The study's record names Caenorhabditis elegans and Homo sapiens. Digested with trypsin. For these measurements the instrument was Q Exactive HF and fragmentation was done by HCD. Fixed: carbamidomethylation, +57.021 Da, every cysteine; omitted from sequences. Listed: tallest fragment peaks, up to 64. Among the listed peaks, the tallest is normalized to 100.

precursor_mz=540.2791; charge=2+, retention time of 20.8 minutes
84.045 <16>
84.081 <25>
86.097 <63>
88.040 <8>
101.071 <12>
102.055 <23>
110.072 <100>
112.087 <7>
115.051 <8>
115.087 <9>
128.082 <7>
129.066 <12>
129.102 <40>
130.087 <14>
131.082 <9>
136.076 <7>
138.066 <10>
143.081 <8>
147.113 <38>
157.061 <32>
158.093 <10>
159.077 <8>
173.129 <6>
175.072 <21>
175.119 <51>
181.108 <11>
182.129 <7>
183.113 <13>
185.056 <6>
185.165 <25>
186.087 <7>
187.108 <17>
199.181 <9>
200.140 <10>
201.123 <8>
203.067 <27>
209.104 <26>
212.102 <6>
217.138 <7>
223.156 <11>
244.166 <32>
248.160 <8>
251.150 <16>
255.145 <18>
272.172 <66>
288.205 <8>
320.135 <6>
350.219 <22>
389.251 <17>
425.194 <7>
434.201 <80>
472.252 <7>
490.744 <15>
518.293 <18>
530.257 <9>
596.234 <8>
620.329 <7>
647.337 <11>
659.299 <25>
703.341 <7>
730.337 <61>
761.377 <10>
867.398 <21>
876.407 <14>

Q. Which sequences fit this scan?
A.
1. VLHAEEEPR: 0.99

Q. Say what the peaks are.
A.
110.072  immonium H
434.201  y7^2+
272.172  y2
86.097  immonium L/I
730.337  y6
175.119  y1
209.104  int HA
659.299  y5
185.165  a2
102.055  immonium E
350.219  b3
867.398  y7
255.145  y2-NH3
251.150  int LH
84.045  immonium E-H2O
490.744  y8^2+
223.156  int LH-CO
181.108  int HA-CO
158.093  y1-NH3
530.257  y4
112.087  immonium R-NH3
425.194  y7-H2O^2+

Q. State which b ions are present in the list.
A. b3.

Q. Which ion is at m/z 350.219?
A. m/z 350.219 is due to b3, that is, the first 3 residues (VLH), charge 1+.